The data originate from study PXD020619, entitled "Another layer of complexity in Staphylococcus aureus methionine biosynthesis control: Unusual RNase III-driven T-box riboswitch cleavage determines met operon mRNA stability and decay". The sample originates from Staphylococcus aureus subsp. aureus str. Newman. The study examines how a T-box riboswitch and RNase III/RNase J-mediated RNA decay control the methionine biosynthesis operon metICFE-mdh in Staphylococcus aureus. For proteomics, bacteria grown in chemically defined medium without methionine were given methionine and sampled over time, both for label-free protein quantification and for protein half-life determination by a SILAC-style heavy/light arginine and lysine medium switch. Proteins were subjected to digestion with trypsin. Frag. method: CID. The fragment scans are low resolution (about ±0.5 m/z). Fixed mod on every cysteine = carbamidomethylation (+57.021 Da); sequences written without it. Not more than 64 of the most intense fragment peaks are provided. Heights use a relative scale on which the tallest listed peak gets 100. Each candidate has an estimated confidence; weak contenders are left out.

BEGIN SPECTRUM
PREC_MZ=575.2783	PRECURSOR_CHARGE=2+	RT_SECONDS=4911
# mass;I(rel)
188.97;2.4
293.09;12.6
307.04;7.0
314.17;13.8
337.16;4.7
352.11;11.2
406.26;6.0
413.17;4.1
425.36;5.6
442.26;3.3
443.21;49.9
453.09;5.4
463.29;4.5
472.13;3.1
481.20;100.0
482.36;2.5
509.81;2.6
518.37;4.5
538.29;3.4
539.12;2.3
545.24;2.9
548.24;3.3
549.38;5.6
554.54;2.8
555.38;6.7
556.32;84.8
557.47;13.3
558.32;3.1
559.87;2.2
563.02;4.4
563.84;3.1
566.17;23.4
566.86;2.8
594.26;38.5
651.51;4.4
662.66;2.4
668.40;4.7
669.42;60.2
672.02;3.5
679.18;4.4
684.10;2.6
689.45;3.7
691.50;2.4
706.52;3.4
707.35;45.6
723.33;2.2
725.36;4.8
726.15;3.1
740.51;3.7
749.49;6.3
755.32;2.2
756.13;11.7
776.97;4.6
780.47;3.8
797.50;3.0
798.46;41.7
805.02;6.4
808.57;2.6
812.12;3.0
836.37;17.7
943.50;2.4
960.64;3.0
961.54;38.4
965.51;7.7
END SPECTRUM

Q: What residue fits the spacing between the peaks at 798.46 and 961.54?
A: The difference is 163.08, which corresponds to tyrosine (Y), residue mass 163.06.

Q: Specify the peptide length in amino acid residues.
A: It contains 9 residues.

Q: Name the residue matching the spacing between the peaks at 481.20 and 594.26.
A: The distance between the peaks is 113.06, which fits the residue mass of leucine or isoleucine (L/I), 113.08.

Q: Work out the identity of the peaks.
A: 314.17 [y2], 352.11 [b3], 443.21 [y3], 481.20 [b4], 482.36 [b4 isotope], 538.29 [y4-H2O], 556.32 [y4], 557.47 [y4 isotope], 566.17 [parent-H2O++], 594.26 [b5], 669.42 [y5], 707.35 [b6], 780.47 [y6-H2O], 798.46 [y6], 836.37 [b7], 943.50 [y7-H2O], 961.54 [y7], 965.51 [b8]

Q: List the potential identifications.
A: GMYEIIEER[Label:13C(6)15N(4)] (99%)